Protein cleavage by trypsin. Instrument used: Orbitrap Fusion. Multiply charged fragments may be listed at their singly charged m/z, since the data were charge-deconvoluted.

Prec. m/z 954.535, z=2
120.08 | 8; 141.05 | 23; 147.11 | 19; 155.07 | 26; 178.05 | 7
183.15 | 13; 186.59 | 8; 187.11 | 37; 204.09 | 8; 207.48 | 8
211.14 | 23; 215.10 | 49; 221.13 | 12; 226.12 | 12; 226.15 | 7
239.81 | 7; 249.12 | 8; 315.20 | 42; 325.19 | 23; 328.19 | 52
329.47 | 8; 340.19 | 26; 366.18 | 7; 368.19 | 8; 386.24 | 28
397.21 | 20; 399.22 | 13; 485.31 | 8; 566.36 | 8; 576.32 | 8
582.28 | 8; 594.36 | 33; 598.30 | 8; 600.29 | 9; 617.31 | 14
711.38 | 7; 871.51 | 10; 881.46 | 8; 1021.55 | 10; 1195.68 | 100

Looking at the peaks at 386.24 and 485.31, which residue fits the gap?
Between the peaks lies a gap of 99.07, matching valine (V), for which the residue mass is 99.07.

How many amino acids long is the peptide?
Number of residues: 18.

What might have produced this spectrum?
  DVLANSLPQVSWIVAPAK | 0.99

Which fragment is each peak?
147.11 is y1, 315.20 is y3, 386.24 is y4, 485.31 is y5, 871.51 is y8, 1195.68 is y11, 215.10 is b2, 328.19 is b3, 399.22 is b4, 600.29 is b6, 582.28 is b6-H2O, 187.11 is a2, 183.15 is int(LP-CO), 211.14 is int(LP), 226.12 is int(PQ), 325.19 is int(PQV), 711.38 is int(PQVSWI)

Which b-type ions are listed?
b2, b3, b4 and b6.

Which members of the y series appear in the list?
y1, y3, y4, y5, y8 and y11.

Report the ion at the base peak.
Ion y11 is the peak at m/z 1195.68: the last 11 residues (PQVSWIVAPAK), charge 1+.